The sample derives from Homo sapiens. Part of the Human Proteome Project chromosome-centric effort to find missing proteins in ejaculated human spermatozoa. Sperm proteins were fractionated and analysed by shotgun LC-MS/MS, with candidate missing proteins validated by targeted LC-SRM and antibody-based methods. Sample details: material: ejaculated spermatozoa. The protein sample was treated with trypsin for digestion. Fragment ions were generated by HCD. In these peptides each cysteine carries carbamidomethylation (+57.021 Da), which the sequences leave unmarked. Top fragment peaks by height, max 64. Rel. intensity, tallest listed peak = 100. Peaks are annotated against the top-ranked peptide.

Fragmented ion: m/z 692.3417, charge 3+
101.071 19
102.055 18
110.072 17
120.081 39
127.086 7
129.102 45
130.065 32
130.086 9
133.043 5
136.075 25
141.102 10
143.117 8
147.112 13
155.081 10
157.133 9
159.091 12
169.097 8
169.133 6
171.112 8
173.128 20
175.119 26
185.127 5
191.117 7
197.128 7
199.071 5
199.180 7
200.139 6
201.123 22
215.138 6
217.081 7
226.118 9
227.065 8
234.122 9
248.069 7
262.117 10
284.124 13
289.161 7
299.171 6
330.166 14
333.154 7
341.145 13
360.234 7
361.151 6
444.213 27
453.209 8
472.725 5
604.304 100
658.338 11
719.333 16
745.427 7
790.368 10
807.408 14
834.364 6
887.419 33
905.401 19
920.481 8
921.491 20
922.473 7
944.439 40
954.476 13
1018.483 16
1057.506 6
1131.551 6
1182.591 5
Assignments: {"102.055": "immonium E", "133.043": "immonium C(cam)", "175.119": "y1", "226.118": "internal GPA", "248.069": "b2", "284.124": "internal PAD", "341.145": "internal GPAD", "361.151": "b3", "444.213": "y9++", "453.209": "b8++", "472.725": "y10++", "604.304": "y6", "719.333": "y7", "790.368": "y8", "834.364": "b7", "887.419": "y9", "905.401": "b8", "944.439": "y10", "1018.483": "b9"}
What it could be: {"SCLKN(deam)TEALLGPADPSASSR": "99%"}
PTMs: deamidation on N5
Formula: C85H143N25O33S
Calculated mass: 2074.0001 Da
Precursor error: +1.5 ppm
Share of listed intensity explained: 42%
From protein: IQ domain-containing protein N (IQCN, Q9H0B3)
Position in protein: 1154-1173
Organism: Homo sapiens
Order not fixed by the main ion series: S1-C2, K4-E7, P15-S19